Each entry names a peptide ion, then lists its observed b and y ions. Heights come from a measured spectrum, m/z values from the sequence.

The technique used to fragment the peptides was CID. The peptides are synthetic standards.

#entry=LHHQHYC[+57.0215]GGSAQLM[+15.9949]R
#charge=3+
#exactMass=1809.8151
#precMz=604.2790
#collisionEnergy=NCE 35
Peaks
> 175.119 = 1 [y1]
> 194.608 = 1 [b3^2]
> 218.123 = 1 [y3^2]
> 251.150 = 20 [b2]
> 282.152 = 1 [y4^2]
> 322.154 = 1 [y2]
> 327.167 = 2 [b5^2]
> 361.187 = 1 [y6^2]
> 388.209 = 3 [b3]
> 408.699 = 7 [b6^2]
> 418.208 = 1 [y8^2]
> 435.238 = 2 [y3]
> 488.714 = 10 [b7^2]
> 498.223 = 3 [y9^2]
> 516.268 = 1 [b4]
> 517.225 = 3 [b8^2]
> 545.735 = 6 [b9^2]
> 563.297 = 4 [y4]
> 579.755 = 11 [y10^2]
> 589.251 = 3 [b10^2]
> 634.334 = 4 [y5]
> 648.285 = 7 [y11^2]
> 653.327 = 6 [b5]
> 688.799 = 2 [b12^2]
> 712.314 = 4 [y12^2]
> 721.366 = 2 [y6]
> 745.341 = 2 [b13^2]
> 778.388 = 4 [y7]
> 780.843 = 100 [y13^2]
> 816.390 = 3 [b6]
> 818.859 = 1 [b14^2]
> 835.409 = 12 [y8]
> 849.373 = 1 [y14^2]
> 976.421 = 1 [b7]
> 995.440 = 7 [y9]
> 1033.442 = 1 [b8]
> 1090.464 = 1 [b9]
> 1158.503 = 2 [y10]
> 1177.496 = 1 [b10]
> 1248.533 = 1 [b11]
> 1295.562 = 2 [y11]
$$$$

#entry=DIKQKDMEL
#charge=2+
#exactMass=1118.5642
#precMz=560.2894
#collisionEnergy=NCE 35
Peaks
> 229.118 = 14 [b2]
> 243.140 = 20 [b4^2]
> 261.145 = 6 [y2]
> 318.157 = 24 [y5^2]
> 357.213 = 7 [b3]
> 382.186 = 2 [y6^2]
> 392.185 = 8 [y3]
> 430.221 = 3 [b7^2]
> 446.234 = 39 [y7^2]
> 485.272 = 21 [b4]
> 494.742 = 39 [b8^2]
> 502.776 = 100 [y8^2]
> 507.212 = 5 [y4]
> 613.367 = 6 [b5]
> 635.307 = 6 [y5]
> 728.394 = 10 [b6]
> 763.365 = 15 [y6]
> 859.434 = 8 [b7]
> 891.460 = 10 [y7]
> 988.477 = 2 [b8]
$$$$

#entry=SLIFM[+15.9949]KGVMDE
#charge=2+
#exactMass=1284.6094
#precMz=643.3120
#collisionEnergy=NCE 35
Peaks
> 201.123 = 9 [b2]
> 263.087 = 41 [y2]
> 314.207 = 16 [b3]
> 394.128 = 31 [y3]
> 397.217 = 1 [b7^2]
> 413.178 = 1 [y7^2]
> 446.752 = 1 [b8^2]
> 461.276 = 4 [b4]
> 486.712 = 6 [y8^2]
> 493.196 = 3 [y4]
> 512.272 = 24 [b9^2]
> 543.254 = 74 [y9^2]
> 550.218 = 9 [y5]
> 569.785 = 42 [b10^2]
> 608.311 = 8 [b5]
> 678.313 = 11 [y6]
> 736.406 = 7 [b6]
> 793.428 = 5 [b7]
> 825.348 = 25 [y7]
> 892.496 = 75 [b8]
> 972.417 = 68 [y8]
> 1023.537 = 100 [b9]
> 1085.501 = 24 [y9]
> 1138.563 = 11 [b10]
$$$$

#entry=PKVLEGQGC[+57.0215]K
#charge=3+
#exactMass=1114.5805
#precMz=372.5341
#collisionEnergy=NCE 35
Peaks
> 147.113 = 7 [y1]
> 154.075 = 1 [y2^2]
> 163.115 = 1 [b3^2]
> 182.586 = 1 [y3^2]
> 219.657 = 3 [b4^2]
> 226.155 = 30 [b2]
> 246.615 = 7 [y4^2]
> 275.126 = 16 [y5^2]
> 284.179 = 10 [b5^2]
> 307.143 = 8 [y2]
> 312.689 = 12 [b6^2]
> 325.223 = 7 [b3]
> 339.647 = 10 [y6^2]
> 364.165 = 100 [y3]
> 396.189 = 5 [y7^2]
> 405.229 = 5 [b8^2]
> 438.307 = 15 [b4]
> 445.724 = 29 [y8^2]
> 485.245 = 10 [b9^2]
> 492.223 = 20 [y4]
> 509.771 = 22 [y9^2]
> 549.245 = 38 [y5]
> 567.350 = 14 [b5]
> 624.372 = 5 [b6]
> 678.288 = 4 [y6]
> 752.430 = 1 [b7]
> 791.372 = 1 [y7]
> 809.452 = 1 [b8]
> 890.440 = 1 [y8]
$$$$

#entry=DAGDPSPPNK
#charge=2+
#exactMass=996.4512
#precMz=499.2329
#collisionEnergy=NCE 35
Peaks
> 147.113 = 1 [y1]
> 187.071 = 15 [b2]
> 244.093 = 6 [b3]
> 261.156 = 1 [y2]
> 271.650 = 1 [y5^2]
> 320.177 = 8 [y6^2]
> 358.208 = 2 [y3]
> 359.120 = 65 [b4]
> 377.690 = 1 [y7^2]
> 406.201 = 3 [y8^2]
> 441.719 = 2 [y9^2]
> 455.261 = 14 [y4]
> 456.173 = 5 [b5]
> 542.293 = 3 [y5]
> 543.205 = 11 [b6]
> 639.346 = 100 [y6]
> 640.257 = 32 [b7]
> 737.310 = 1 [b8]
> 754.373 = 5 [y7]
> 811.394 = 20 [y8]
> 851.353 = 2 [b9]
> 882.432 = 1 [y9]
$$$$

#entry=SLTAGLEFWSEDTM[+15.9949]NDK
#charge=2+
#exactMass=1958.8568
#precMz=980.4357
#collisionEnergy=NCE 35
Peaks
> 302.171 = 1 [b3]
> 373.208 = 1 [b4]
> 376.183 = 7 [y3]
> 430.230 = 1 [b5]
> 478.187 = 1 [y8^2]
> 523.218 = 6 [y4]
> 543.314 = 5 [b6]
> 571.227 = 1 [y9^2]
> 624.266 = 15 [y5]
> 644.761 = 2 [y10^2]
> 672.356 = 11 [b7]
> 709.282 = 1 [y11^2]
> 739.293 = 28 [y6]
> 794.335 = 4 [y13^2]
> 819.425 = 16 [b8]
> 829.854 = 18 [y14^2]
> 868.335 = 25 [y7]
> 880.378 = 31 [y15^2]
> 936.920 = 2 [y16^2]
> 955.367 = 100 [y8]
> 1005.504 = 19 [b9]
> 1092.536 = 9 [b10]
> 1141.447 = 66 [y9]
> 1221.579 = 9 [b11]
> 1288.515 = 87 [y10]
> 1336.606 = 14 [b12]
> 1417.558 = 46 [y11]
> 1437.653 = 6 [b13]
> 1530.642 = 8 [y12]
> 1584.689 = 4 [b14]
> 1587.663 = 16 [y13]
> 1658.700 = 4 [y14]
> 1698.732 = 4 [b15]
> 1759.748 = 1 [y15]
> 1813.759 = 5 [b16]
$$$$

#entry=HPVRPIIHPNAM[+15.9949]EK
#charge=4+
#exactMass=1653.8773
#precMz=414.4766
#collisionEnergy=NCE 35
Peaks
> 147.113 = 1 [y1]
> 167.597 = 1 [b3^2]
> 196.452 = 1 [b5^3]
> 212.099 = 2 [y3^2]
> 234.147 = 1 [b6^3]
> 235.119 = 1 [b2]
> 245.648 = 1 [b4^2]
> 247.618 = 1 [y4^2]
> 271.841 = 1 [b7^3]
> 276.155 = 1 [y2]
> 304.639 = 1 [y5^2]
> 317.528 = 1 [b8^3]
> 319.160 = 1 [y8^3]
> 334.187 = 1 [b3]
> 349.879 = 1 [b9^3]
> 350.716 = 1 [b6^2]
> 353.165 = 59 [y6^2]
> 356.855 = 1 [y9^3]
> 387.893 = 4 [b10^3]
> 389.206 = 2 [y10^3]
> 407.258 = 7 [b7^2]
> 411.572 = 1 [b11^3]
> 421.695 = 1 [y7^2]
> 423.191 = 1 [y3]
> 441.240 = 1 [y11^3]
> 460.584 = 3 [b12^3]
> 474.262 = 1 [y12^3]
> 475.788 = 38 [b8^2]
> 478.237 = 1 [y8^2]
> 490.288 = 1 [b4]
> 494.228 = 5 [y4]
> 503.598 = 4 [b13^3]
> 506.613 = 100 [y13^3]
> 524.314 = 1 [b9^2]
> 534.779 = 1 [y9^2]
> 581.336 = 1 [b10^2]
> 583.305 = 2 [y10^2]
> 587.341 = 1 [b5]
> 608.271 = 4 [y5]
> 661.356 = 1 [y11^2]
> 690.372 = 1 [b12^2]
> 700.425 = 1 [b6]
> 705.324 = 3 [y6]
> 710.890 = 1 [y12^2]
> 813.509 = 8 [b7]
> 842.383 = 1 [y7]
> 950.568 = 1 [b8]
> 955.467 = 1 [y8]
$$$$

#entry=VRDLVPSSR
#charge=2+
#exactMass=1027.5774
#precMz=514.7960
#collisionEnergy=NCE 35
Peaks
> 175.119 = 15 [y1]
> 223.622 = 1 [y4^2]
> 242.648 = 2 [b4^2]
> 256.177 = 20 [b2]
> 262.151 = 2 [y2]
> 273.156 = 3 [y5^2]
> 340.708 = 4 [b6^2]
> 349.183 = 3 [y3]
> 371.204 = 41 [b3]
> 384.224 = 3 [b7^2]
> 387.211 = 16 [y7^2]
> 446.236 = 84 [y4]
> 465.262 = 11 [y8^2]
> 484.288 = 16 [b4]
> 545.304 = 22 [y5]
> 583.356 = 83 [b5]
> 658.388 = 69 [y6]
> 680.409 = 4 [b6]
> 767.441 = 18 [b7]
> 773.415 = 100 [y7]
> 854.473 = 20 [b8]
> 929.516 = 1 [y8]
$$$$

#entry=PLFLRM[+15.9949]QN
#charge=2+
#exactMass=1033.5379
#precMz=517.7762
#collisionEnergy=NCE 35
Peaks
> 211.144 = 37 [b2]
> 261.119 = 4 [y2]
> 314.202 = 2 [b5^2]
> 339.174 = 1 [y5^2]
> 358.213 = 23 [b3]
> 408.155 = 5 [y3]
> 412.708 = 17 [y6^2]
> 451.749 = 43 [b7^2]
> 469.250 = 5 [y7^2]
> 471.297 = 15 [b4]
> 564.256 = 29 [y4]
> 627.398 = 9 [b5]
> 677.340 = 34 [y5]
> 774.433 = 6 [b6]
> 824.408 = 100 [y6]
> 902.492 = 8 [b7]
> 937.492 = 10 [y7]
$$$$

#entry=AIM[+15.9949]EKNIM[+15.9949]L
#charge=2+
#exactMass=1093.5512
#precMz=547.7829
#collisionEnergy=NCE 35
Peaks
> 185.128 = 4 [b2]
> 279.137 = 18 [y2]
> 295.154 = 1 [b5^2]
> 317.683 = 1 [y5^2]
> 332.164 = 8 [b3]
> 352.176 = 1 [b6^2]
> 382.205 = 1 [y6^2]
> 392.221 = 4 [y3]
> 408.718 = 4 [b7^2]
> 455.722 = 61 [y7^2]
> 461.206 = 6 [b4]
> 482.236 = 100 [b8^2]
> 506.264 = 7 [y4]
> 512.264 = 4 [y8^2]
> 589.301 = 4 [b5]
> 634.359 = 5 [y5]
> 703.344 = 3 [b6]
> 763.402 = 19 [y6]
> 816.428 = 31 [b7]
> 910.437 = 19 [y7]
> 963.464 = 5 [b8]
$$$$

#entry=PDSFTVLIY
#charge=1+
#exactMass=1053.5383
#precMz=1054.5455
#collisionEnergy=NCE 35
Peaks
> 300.119 = 3 [b3]
> 408.249 = 1 [y3]
> 447.187 = 6 [b4]
> 507.318 = 1 [y4]
> 548.235 = 10 [b5]
> 608.365 = 2 [y5]
> 647.304 = 25 [b6]
> 755.434 = 1 [y6]
> 760.388 = 72 [b7]
> 842.466 = 1 [y7]
> 873.472 = 100 [b8]
$$$$

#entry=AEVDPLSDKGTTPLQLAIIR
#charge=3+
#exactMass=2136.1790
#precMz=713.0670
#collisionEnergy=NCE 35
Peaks
> 201.087 = 1 [b2]
> 201.147 = 1 [y3^2]
> 288.203 = 2 [y2]
> 293.208 = 1 [y5^2]
> 300.155 = 3 [b3]
> 357.237 = 1 [y6^2]
> 401.287 = 5 [y3]
> 415.182 = 9 [b4]
> 462.305 = 20 [y8^2]
> 472.324 = 11 [y4]
> 478.240 = 1 [b9^2]
> 512.235 = 1 [b5]
> 512.829 = 7 [y9^2]
> 557.275 = 2 [b11^2]
> 563.353 = 1 [y10^2]
> 585.408 = 12 [y5]
> 607.799 = 8 [b12^2]
> 625.319 = 6 [b6]
> 655.911 = 4 [y12^2]
> 656.325 = 4 [b13^2]
> 712.867 = 1 [b14^2]
> 756.941 = 7 [y14^2]
> 776.896 = 7 [b15^2]
> 813.483 = 4 [y15^2]
> 826.551 = 3 [y7]
> 827.378 = 3 [b8]
> 833.438 = 8 [b16^2]
> 862.009 = 100 [y16^2]
> 868.957 = 7 [b17^2]
> 919.523 = 54 [y17^2]
> 923.604 = 17 [y8]
> 925.499 = 6 [b18^2]
> 955.473 = 8 [b9]
> 969.057 = 60 [y18^2]
> 982.041 = 1 [b19^2]
> 1012.495 = 1 [b10]
> 1024.651 = 2 [y9]
> 1033.578 = 1 [y19^2]
> 1113.542 = 2 [b11]
> 1125.699 = 1 [y10]
> 1182.720 = 1 [y11]
> 1214.590 = 9 [b12]
> 1310.815 = 1 [y12]
> 1311.643 = 1 [b13]
> 1424.727 = 1 [b14]
> 1425.842 = 1 [y13]
> 1512.874 = 1 [y14]
> 1625.958 = 1 [y15]
$$$$